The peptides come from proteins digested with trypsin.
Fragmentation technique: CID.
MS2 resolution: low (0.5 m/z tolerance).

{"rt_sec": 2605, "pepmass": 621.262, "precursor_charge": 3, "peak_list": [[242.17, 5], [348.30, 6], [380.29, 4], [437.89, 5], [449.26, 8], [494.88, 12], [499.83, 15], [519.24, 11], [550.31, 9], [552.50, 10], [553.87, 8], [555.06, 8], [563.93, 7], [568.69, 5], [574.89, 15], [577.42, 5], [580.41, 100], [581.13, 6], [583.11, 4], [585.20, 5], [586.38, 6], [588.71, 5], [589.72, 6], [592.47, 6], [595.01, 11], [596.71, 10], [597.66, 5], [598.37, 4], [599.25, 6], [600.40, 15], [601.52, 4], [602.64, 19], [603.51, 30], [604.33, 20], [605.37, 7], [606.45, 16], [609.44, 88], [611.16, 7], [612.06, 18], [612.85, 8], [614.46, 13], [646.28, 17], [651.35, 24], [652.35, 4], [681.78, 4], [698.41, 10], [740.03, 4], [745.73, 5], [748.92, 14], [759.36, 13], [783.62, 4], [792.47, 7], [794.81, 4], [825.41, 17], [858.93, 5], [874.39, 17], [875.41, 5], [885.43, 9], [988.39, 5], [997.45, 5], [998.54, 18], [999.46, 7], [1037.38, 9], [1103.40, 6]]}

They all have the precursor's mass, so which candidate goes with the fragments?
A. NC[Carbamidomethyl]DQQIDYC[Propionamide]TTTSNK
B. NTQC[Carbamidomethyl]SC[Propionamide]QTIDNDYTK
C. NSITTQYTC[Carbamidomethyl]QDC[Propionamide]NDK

Option A, NC[Carbamidomethyl]DQQIDYC[Propionamide]TTTSNK. b and y ions with a match: 14 for A, 2 for B and 3 for C.

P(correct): 90%
Explained peaks: 348.30 is y3 | 437.89 is b7++ | 449.26 is y4 | 494.88 is y8++ | 519.24 is b8++ | 550.31 is y5 | 552.50 is y9++ | 606.45 is b9++ | 646.28 is b5 | 651.35 is y6 | 652.35 is y6 iso1 | 698.41 is b11-H2O++ | 748.92 is b12-H2O++ | 759.36 is b6 | 792.47 is b13-H2O++ | 825.41 is y7 | 874.39 is b7 or y14++ | 988.39 is y8 | 1037.38 is b8